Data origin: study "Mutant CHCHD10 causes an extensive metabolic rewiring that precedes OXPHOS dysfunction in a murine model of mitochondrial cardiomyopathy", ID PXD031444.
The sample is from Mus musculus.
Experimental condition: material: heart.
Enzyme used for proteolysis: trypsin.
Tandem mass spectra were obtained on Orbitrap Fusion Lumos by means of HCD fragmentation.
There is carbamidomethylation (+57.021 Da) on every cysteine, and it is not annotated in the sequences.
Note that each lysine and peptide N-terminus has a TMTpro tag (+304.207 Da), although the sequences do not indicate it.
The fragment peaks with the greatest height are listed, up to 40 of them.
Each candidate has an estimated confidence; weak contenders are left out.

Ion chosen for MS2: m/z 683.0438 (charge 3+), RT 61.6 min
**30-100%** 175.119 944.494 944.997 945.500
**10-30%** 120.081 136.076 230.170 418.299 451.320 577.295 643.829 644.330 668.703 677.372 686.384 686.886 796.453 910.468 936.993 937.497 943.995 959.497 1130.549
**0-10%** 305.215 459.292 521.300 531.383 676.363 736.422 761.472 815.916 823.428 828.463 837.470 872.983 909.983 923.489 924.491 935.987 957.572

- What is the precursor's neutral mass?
  2046.110 Da, i.e. (m/z − 1.00728) × 3.

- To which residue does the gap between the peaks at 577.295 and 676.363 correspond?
  Difference 99.068, in line with valine (V) (residue mass 99.068).

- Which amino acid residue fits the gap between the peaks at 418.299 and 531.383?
  The step is 113.084; leucine or isoleucine (L/I) has residue mass 113.084 and matches it.

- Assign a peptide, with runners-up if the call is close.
  ILTERGYSFVTTAER
How sure: very strong, 99%

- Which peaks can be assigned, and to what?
  immonium F 120.081
immonium Y 136.076
y1 175.119
tag ion 305.215
b1 418.299
b5^2 459.292
b2 531.383
y5 577.295
y11^2 643.829
y11^2 isotope 644.330
y6 676.363
parent-NH3^3 677.372
b9^2 686.384
b9^2 isotope 686.886
b4 761.472
y7 823.428
y8 910.468
b6-NH3 957.572
y10 1130.549

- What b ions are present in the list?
  b1, b2, b4, b5 and b9.

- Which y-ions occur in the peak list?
  y1, y5, y6, y7, y8, y10 and y11.